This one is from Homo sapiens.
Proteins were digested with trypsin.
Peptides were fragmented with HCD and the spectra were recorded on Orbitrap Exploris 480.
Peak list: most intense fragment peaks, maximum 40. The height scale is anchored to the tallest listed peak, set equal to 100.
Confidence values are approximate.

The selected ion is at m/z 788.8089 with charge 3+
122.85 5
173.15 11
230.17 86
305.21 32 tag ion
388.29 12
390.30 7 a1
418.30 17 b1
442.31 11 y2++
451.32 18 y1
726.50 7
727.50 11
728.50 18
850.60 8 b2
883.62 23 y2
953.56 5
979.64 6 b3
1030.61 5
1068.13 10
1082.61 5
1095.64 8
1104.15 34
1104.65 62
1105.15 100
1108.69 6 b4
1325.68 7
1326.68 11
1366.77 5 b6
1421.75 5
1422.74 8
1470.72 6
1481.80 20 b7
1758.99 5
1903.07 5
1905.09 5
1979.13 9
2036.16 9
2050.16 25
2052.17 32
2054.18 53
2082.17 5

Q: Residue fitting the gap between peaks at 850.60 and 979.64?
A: For a gap of 129.04, the match is glutamate (E), with residue mass 129.04.

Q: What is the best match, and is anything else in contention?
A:
1. (+304.21)-LK(+304.21)EEEEDK(+304.21)K(+304.21), 99%

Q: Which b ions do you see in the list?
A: b1, b2, b3, b4, b6 and b7.

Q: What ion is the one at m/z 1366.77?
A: For m/z 1366.77, the assignment is b6: the first 6 residues (LKEEEE), charge 1+.

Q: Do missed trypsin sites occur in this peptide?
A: Cleavage did not occur after K2 and K8; the total is 2.

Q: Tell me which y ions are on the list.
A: y1 and y2.